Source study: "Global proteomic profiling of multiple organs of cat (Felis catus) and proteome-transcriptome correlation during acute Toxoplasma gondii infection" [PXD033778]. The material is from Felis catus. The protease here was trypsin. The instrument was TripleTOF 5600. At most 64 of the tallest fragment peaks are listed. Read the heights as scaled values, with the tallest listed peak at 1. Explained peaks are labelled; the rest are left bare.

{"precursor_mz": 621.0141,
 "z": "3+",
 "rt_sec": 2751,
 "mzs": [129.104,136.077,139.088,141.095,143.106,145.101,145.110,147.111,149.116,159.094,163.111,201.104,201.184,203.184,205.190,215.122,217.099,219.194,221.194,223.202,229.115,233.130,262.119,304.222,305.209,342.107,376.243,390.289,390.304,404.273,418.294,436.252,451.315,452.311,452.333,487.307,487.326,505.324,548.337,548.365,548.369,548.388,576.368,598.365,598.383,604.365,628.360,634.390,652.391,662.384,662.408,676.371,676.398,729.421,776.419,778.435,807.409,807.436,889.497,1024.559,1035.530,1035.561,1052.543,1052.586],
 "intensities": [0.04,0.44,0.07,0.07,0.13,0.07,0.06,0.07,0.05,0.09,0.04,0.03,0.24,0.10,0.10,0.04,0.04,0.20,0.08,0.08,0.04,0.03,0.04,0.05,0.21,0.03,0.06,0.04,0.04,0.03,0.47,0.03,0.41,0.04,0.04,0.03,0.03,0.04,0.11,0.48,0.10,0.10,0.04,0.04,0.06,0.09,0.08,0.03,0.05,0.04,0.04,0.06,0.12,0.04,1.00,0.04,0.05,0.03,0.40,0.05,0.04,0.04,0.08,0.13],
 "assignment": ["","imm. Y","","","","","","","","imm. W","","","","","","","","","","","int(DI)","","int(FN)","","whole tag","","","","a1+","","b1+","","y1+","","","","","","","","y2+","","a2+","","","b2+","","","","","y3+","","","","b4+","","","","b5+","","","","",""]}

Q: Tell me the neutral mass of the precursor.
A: Computed: 1860.020 Da. Method: (m/z − 1.00728) × 3.

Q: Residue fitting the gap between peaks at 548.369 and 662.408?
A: Observed 114.039, residue mass 114.043, matched to asparagine (N).

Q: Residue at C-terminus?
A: Lysine (K).

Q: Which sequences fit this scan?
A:
* (+304.21)-LWGDIYFNPK(+304.21) (confidence 0.99)

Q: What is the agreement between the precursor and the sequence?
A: Taking 621.0205 as the calculated m/z, the error equals -10.2 ppm.

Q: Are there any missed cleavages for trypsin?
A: Count: 0.